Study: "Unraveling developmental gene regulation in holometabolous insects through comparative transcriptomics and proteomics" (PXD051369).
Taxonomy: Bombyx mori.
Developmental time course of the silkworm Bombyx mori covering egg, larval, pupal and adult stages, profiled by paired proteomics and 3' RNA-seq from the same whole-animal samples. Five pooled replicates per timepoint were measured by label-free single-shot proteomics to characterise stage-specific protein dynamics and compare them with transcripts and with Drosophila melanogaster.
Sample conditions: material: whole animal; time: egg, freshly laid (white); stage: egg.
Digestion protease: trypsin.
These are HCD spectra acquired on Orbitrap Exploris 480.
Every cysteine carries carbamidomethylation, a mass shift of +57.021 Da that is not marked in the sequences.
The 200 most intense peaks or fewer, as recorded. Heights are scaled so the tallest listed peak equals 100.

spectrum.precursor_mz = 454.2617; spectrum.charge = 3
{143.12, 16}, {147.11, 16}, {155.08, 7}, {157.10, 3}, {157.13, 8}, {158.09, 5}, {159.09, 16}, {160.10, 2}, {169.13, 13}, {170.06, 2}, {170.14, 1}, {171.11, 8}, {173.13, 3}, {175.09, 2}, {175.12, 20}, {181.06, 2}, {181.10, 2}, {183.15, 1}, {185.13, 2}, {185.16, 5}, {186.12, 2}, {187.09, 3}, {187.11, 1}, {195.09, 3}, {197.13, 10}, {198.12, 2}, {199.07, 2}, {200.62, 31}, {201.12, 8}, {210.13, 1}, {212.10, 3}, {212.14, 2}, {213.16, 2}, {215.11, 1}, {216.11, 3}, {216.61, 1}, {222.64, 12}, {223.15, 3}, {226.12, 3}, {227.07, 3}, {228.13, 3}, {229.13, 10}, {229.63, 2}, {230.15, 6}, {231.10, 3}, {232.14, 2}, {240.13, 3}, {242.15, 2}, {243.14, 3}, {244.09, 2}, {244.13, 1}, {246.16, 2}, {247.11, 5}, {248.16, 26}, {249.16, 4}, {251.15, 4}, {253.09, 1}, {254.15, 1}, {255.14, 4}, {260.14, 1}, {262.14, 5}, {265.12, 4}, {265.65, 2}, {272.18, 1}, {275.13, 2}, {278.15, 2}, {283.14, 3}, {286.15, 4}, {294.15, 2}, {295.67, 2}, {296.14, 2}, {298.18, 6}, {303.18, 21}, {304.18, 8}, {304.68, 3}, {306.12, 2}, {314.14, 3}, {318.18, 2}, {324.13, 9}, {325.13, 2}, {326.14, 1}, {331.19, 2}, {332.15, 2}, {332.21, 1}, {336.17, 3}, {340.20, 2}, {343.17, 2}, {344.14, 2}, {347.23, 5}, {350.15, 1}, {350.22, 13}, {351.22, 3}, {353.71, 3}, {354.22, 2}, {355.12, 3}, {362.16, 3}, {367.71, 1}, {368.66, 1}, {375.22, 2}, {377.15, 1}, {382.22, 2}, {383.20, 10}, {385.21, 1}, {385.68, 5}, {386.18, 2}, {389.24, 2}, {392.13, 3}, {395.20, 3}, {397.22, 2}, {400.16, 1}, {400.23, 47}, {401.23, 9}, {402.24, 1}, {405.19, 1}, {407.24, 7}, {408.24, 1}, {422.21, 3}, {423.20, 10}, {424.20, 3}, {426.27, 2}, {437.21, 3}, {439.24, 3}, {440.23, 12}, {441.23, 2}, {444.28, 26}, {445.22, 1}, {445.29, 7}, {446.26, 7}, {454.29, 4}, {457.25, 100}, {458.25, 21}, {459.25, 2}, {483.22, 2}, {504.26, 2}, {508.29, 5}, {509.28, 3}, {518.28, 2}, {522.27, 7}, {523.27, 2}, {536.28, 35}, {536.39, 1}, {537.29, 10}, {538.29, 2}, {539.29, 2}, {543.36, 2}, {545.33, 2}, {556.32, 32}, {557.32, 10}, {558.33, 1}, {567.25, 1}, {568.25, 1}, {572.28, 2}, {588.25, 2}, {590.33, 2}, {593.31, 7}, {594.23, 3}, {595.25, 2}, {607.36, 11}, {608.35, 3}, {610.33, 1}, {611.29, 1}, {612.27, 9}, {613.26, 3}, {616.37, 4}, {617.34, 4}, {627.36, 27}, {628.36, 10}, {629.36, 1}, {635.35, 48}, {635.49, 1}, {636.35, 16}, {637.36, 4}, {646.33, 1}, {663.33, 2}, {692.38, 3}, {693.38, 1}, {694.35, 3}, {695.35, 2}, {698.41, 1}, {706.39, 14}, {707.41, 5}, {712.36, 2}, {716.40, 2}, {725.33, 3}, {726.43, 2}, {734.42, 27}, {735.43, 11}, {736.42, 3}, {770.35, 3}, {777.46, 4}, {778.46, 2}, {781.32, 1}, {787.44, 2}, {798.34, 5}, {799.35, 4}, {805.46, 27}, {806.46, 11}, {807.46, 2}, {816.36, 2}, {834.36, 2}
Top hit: VLHGEVVAVGPGAR
Conf.: confident, 99%
Mods: none
Molecular formula: C60H101N19O17
Theoretical neutral mass: 1359.7623 Da
Backbone bonds with an ion: 12 of 13
Order not fixed by the main ion series: V1-L2
Labelled peaks:
143.12  int. VA-CO
155.08  int. GP
157.10  int. VG
158.09  y1-NH3
171.11  int. VA
175.12  y1
185.16  a2
195.09  int. HG
200.62  y4 2+
201.12  y4 2+ isotope
212.10  int. GPG
213.16  b2
226.12  int. PGA
228.13  int. AVG
229.13  y5 2+
229.63  y5 2+ isotope
246.16  y2
251.15  int. LH
254.15  int. VGP
283.14  int. GPGA
286.15  y3-NH3
303.18  y3
304.18  y3 isotope
306.12  int. HGE-H2O
318.18  b6 2+
324.13  int. HGE
325.13  int. HGE isotope
332.21  b3-H2O
350.22  b3
351.22  b3 isotope
367.71  b7 2+
383.20  y4-NH3
385.21  int. GEVV
400.23  y4
401.23  y4 isotope
402.24  y4 2nd isotope
407.24  b4
408.24  b4 isotope
423.20  int. HGEV
424.20  int. HGEV isotope
437.21  int. LHGE
440.23  y5-NH3
441.23  y5-NH3 isotope
457.25  y5
458.25  y5 isotope
459.25  y5 2nd isotope
508.29  a5
518.28  b5-H2O
536.28  b5
537.29  b5 isotope
538.29  b5 2nd isotope
556.32  y6
557.32  y6 isotope
607.36  a6
610.33  y7-NH3
617.34  b6-H2O
627.36  y7
628.36  y7 isotope
629.36  y7 2nd isotope
635.35  b6
636.35  b6 isotope
637.36  b6 2nd isotope
716.40  b7-H2O
726.43  y8
734.42  b7
735.43  b7 isotope
736.42  b7 2nd isotope
777.46  a8
778.46  a8 isotope
787.44  b8-H2O
805.46  b8
806.46  b8 isotope
807.46  b8 2nd isotope